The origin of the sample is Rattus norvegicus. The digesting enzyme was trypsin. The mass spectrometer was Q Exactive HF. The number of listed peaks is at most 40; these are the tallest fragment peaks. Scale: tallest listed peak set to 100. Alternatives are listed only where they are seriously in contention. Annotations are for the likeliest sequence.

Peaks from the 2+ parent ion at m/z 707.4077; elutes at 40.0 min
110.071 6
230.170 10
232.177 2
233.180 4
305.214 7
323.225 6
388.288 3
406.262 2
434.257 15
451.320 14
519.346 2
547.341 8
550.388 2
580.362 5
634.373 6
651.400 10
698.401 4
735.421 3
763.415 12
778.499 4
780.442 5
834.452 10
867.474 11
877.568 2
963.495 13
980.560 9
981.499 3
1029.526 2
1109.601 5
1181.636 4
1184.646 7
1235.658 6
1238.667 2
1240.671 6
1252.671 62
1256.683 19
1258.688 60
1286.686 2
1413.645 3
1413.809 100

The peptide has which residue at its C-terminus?
K = lysine.

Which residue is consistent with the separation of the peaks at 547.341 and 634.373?
A residue mass of 87.032, that of serine (S), matches the observed gap of 87.032.

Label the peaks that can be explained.
451.320 = y1 | 580.362 = y2 | 651.400 = y3 | 780.442 = y4 | 867.474 = y5 | 980.560 = y6 | 434.257 = b1 | 547.341 = b2 | 634.373 = b3 | 763.415 = b4 | 834.452 = b5 | 963.495 = b6 | 406.262 = a1 | 519.346 = a2 | 735.421 = a4 | 698.401 = prec-H2O(2+) | 1413.809 = prec | 305.214 = tag ion

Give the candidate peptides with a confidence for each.
[TMTpro]-ELSEAEK[TMTpro] - 99%

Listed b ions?
b1, b2, b3, b4, b5 and b6.